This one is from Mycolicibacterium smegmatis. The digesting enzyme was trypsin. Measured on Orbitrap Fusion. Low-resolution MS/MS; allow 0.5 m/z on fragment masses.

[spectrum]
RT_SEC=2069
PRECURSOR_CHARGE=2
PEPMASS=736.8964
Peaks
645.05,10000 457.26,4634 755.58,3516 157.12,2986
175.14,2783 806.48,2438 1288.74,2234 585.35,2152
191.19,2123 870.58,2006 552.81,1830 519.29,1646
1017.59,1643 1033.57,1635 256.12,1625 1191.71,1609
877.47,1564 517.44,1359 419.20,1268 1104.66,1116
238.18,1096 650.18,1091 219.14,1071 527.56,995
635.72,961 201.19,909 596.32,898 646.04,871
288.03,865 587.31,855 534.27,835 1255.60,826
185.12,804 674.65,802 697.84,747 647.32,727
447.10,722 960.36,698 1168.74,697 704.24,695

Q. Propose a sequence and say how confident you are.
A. AIPSAYDGLKPGQR (very high, 99%)

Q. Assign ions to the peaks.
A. a2 or y1-H2O 157.12; y1 175.14; b2 185.12; y4 457.26; y9 2+ 517.44; y10 2+ 552.81; b6-H2O or y5 585.35; y11 2+ 596.32; y12 2+ 645.05; y7 755.58; y8 870.58; y9 1033.57; y10 1104.66; y11 1191.71; y12 1288.74

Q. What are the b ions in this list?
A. b2.